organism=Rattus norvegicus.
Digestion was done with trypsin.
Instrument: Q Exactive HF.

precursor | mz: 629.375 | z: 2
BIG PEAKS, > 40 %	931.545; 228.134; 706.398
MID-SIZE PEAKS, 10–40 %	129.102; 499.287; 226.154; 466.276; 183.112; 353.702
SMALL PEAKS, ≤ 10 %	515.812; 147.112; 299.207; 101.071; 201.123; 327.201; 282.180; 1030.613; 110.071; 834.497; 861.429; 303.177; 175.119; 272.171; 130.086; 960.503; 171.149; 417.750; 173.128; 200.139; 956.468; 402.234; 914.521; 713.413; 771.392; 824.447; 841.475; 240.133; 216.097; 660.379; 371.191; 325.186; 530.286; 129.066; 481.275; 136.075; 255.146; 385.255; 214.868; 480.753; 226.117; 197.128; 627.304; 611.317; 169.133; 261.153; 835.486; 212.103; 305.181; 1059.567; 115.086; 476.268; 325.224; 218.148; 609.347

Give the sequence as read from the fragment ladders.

The precursor sits at m/z 629.375 with charge 2+, so the neutral mass is 1256.735 Da.

y series, read from the C-terminus, beginning at water plus a proton (19.018):
y1 175.119: +156.101 = R
y2 272.171: +97.052 = P
y3 385.255: +113.084 = L/I
y5 609.347: +224.092 = possibly H + S (order not shown)
y6 706.398: +97.051 = P
y7 834.497: +128.099 = K
y8 931.545: +97.048 = P
y9 1030.613: +99.068 = V
Subtracting the last y ion from MH+: 227.13 = possibly A + R, or L/I + N, or Q + V (order not shown)

b series from the N-terminal end, starting value H+ (1.007):
b ion 129.066: +128.059 = possibly Q, or A + G (order not shown)
b ion 228.134: +99.068 = V
b ion 327.201: +99.067 = V

Partial sequence: <gap 128.059>VVPKP<gap 224.092>LPR. Read L as L or I.

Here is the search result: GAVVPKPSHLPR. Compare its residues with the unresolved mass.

128.059 Da is GA, whose residues add up to 128.059.
224.092 Da is SH, whose residues add up to 224.091.
The whole peptide comes to 1256.735 Da, against 1256.735 measured.

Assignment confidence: 99%
Fragment annotation: 175.12: y_1, 272.17: y_2, 385.26: y_3, 609.35: y_5, 706.40: y_6, 353.70: y_6++, 834.50: y_7, 417.75: y_7++, 931.55: y_8, 466.28: y_8++, 1030.61: y_9, 515.81: y_9++, 129.07: b_2, 228.13: b_3, 327.20: b_4, 255.15: y_2-NH3, 914.52: y_8-NH3, 101.07: a_2, 200.14: a_3, 299.21: a_4, 169.13: VP-CO internal, 197.13: VP internal, 226.15: PK internal, 325.22: VPK internal, 660.38: PKPSHL internal, 110.07: immonium H